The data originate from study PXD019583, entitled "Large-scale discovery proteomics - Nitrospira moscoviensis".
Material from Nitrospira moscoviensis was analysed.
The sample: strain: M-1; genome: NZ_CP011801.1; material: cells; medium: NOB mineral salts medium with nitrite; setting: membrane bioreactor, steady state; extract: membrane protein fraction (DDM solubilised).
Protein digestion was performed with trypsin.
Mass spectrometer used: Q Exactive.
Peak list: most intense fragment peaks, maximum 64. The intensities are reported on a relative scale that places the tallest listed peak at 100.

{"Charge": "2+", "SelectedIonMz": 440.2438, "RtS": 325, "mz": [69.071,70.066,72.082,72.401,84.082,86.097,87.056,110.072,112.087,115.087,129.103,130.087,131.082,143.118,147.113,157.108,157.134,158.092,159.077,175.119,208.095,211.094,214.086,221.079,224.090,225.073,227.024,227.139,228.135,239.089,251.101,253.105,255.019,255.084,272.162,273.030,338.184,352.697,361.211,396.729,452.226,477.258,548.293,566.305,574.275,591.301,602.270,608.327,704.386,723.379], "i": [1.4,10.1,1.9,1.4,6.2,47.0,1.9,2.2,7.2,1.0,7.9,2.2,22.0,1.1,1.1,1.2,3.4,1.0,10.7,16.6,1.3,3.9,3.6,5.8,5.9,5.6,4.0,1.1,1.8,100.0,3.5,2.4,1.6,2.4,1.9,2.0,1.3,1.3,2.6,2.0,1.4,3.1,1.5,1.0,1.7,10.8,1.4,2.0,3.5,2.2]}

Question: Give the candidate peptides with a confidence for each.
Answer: SAINYRR
Reliability: probable, 95%

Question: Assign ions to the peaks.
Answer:
m/z 175.12: y1
m/z 608.33: y4
m/z 361.21: y5++
m/z 396.73: y6++
m/z 159.08: b2
m/z 272.16: b3
m/z 157.11: y1-H2O
m/z 158.09: y1-NH3
m/z 477.26: y3-NH3
m/z 591.30: y4-NH3
m/z 704.39: y5-NH3
m/z 352.70: y5-NH3++
m/z 131.08: a2
m/z 86.10: imm(L/I)
m/z 87.06: imm(N)
m/z 112.09: imm(R-NH3)

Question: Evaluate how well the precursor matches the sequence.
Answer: Using the theoretical m/z of 440.2434, one obtains an error of +0.9 ppm.

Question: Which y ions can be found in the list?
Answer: y1, y4, y5 and y6.

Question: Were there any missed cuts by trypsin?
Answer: 1, C-terminal to R6.

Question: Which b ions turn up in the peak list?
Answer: b2 and b3.